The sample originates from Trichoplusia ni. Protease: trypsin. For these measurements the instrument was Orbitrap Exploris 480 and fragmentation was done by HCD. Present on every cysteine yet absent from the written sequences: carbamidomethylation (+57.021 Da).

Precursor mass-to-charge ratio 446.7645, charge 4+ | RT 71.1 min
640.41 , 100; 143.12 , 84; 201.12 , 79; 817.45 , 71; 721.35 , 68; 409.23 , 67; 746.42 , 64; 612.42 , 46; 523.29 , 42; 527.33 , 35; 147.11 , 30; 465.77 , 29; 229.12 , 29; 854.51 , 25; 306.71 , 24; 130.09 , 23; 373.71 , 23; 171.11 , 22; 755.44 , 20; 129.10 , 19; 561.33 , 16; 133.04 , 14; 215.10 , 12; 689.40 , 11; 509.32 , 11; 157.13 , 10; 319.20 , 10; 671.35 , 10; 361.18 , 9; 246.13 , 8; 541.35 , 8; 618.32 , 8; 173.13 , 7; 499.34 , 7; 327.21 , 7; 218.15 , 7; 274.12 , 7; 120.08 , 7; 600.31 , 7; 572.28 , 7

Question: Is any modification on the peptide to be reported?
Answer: No, none to report.

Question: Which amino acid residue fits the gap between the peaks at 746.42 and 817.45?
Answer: A difference of 71.03 is observed; it matches alanine (A), residue mass 71.04.

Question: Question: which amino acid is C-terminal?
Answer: The residue is lysine (K).

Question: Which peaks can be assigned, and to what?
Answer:
640.41 b6
143.12 a2
201.12 internal-LS
817.45 y8
409.23 y8(2+)
746.42 y7
612.42 a6
523.29 y10(2+)
527.33 b5
147.11 y1
465.77 y9(2+)
229.12 internal-DL
854.51 b8
130.09 y1-17
373.71 y7(2+)
171.11 b2
129.10 y1-18
215.10 internal-VD
509.32 b5-18
173.13 internal-LS-28
499.34 a5
327.21 b3

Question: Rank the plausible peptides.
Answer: VARLSLVDLAGSERAVK [99%]

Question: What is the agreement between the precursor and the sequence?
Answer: The deviation from the calculated m/z of 446.7652 is -1.5 ppm.

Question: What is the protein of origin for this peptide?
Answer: Kinesin-like protein KIF13A isoform X1 (LOC113501815, A0A7E5WDX4), residues 246 to 262.

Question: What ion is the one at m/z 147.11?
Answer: At m/z 147.11: y1, corresponding to the last residue (K), charge 1+.

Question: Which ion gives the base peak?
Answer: Ion b6 is the peak at m/z 640.41: the first 6 residues (VARLSL), charge 1+.